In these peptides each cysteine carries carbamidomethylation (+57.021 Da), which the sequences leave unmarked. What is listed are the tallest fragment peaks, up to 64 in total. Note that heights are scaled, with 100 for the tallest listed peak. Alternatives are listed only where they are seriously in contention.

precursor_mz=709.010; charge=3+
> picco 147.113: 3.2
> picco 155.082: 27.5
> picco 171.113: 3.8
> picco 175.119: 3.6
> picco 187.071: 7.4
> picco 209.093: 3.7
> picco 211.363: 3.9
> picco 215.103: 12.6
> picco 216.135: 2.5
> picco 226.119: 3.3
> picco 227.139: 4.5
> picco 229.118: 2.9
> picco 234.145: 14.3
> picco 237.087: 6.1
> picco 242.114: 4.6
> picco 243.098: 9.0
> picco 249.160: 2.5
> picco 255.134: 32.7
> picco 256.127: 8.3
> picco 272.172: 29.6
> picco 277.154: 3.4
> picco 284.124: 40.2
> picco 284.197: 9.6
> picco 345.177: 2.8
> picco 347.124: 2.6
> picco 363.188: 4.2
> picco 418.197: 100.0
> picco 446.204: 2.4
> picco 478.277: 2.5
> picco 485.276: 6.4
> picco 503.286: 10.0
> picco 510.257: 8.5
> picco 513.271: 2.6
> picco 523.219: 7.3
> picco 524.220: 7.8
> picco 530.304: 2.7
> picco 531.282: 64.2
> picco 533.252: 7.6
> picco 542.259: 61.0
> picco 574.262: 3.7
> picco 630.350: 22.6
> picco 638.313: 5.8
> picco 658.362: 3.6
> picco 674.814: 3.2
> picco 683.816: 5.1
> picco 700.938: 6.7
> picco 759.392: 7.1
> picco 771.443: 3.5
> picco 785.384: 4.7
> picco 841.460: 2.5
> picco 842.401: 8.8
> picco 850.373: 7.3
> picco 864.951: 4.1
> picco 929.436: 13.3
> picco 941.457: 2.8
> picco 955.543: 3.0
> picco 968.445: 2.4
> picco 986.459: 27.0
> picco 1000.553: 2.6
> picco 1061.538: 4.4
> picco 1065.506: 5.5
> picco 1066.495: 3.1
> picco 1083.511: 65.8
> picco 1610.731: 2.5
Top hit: [Delta:H(2)C(2)]-IDYIVEPGEPGSGFQFESK
Posterior probability: 90%
Modifications: an acetaldehyde adduct on the N-terminus | Monoisotopic mass: 2124.0052 Da | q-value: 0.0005 | Protein match: Elongation factor G 1 (fusA, P28371) | Organism: Synechocystis sp. | Neutral mass: 2124.008 Da | Order taken from the database: I1-D2, P7-E9
Explained peaks: 147.113 (y(1)+); 155.082 (int PG); 187.071 (int GE); 216.135 (y(2)-H2O+); 227.139 (a(2)+); 229.118 (int VE); 234.145 (y(2)+); 242.114 (int PGS); 249.160 (int YI-CO); 255.134 (b(2)+); 277.154 (int YI); 284.124 (int EPG); 345.177 (y(3)-H2O+); 363.188 (y(3)+); 418.197 (b(3)+); 446.204 (int PGSGF); 503.286 (a(4)+); 510.257 (y(4)+); 513.271 (b(4)-H2O+); 531.282 (b(4)+); 533.252 (y(10)-H2O++); 542.259 (y(10)++); 574.262 (int PGSGFQ); 630.350 (b(5)+); 638.313 (y(5)+); 674.814 (y(13)-H2O++); 683.816 (y(13)++); 759.392 (b(6)+); 785.384 (y(6)+); 842.401 (y(7)+); 929.436 (y(8)+); 968.445 (y(9)-H2O+); 986.459 (y(9)+); 1065.506 (y(10)-H2O+); 1083.511 (y(10)+)

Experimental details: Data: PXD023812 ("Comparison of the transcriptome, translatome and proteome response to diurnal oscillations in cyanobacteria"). Sample from Synechocystis sp. PCC 6803 substr. GT-I. Sample details: strain: PCC 6803 substrain GT-I; material: cells; medium: BG-11; setting: turbidostat photobioreactor, artificial day-night light regime, 7% CO2. The proteins had been digested by trypsin. Peptides were fragmented with HCD and the spectra were recorded on Q Exactive HF.